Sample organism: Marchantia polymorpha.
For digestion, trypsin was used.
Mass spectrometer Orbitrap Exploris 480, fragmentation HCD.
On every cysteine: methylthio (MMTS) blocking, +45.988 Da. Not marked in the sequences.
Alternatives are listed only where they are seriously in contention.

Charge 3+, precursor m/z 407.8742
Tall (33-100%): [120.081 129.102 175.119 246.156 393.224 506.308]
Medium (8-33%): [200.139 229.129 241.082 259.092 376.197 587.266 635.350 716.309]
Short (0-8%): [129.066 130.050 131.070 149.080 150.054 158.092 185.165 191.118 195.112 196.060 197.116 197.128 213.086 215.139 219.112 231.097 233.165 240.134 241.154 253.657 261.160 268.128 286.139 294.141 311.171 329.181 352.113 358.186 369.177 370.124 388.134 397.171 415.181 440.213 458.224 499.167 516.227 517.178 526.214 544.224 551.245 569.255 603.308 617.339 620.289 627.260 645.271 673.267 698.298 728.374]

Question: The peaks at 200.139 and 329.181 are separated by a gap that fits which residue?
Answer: The gap is 129.042, which matches glutamate (E), residue mass 129.043.

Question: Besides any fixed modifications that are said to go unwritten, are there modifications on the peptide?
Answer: None.

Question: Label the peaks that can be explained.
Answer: [(393.224, "y3"), (120.081, "imm F"), (246.156, "y2"), (175.119, "y1"), (506.308, "y4"), (229.129, "y2-NH3"), (241.082, "EE-H2O internal"), (716.309, "b6"), (259.092, "EE internal"), (200.139, "b2"), (376.197, "y3-NH3"), (587.266, "b5"), (635.350, "y5"), (197.116, "y3^2"), (311.171, "b3-H2O"), (158.092, "y1-NH3"), (191.118, "FA-CO internal"), (440.213, "b4-H2O"), (569.255, "b5-H2O"), (329.181, "b3"), (698.298, "b6-H2O"), (458.224, "b4"), (388.134, "EEE internal"), (617.339, "y5-H2O"), (370.124, "EEE-H2O internal"), (219.112, "FA internal"), (233.165, "LF-CO internal"), (517.178, "EEEE internal"), (516.227, "KEEE internal"), (231.097, "EE-CO internal"), (261.160, "LF internal"), (253.657, "y4^2")]

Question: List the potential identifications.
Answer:
1. AKEEEELFAR 0.99

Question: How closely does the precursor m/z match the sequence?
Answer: Calculated m/z 407.8752 implies an error of -2.4 ppm.

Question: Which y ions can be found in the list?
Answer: y1, y2, y3, y4 and y5.

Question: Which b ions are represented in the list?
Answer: b2, b3, b4, b5 and b6.

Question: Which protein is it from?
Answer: Sas10 C-terminal domain-containing protein (Mp_4g18120, A0AAF6BB54), residues 454 to 463 (not unique: other genes encoding it, 1).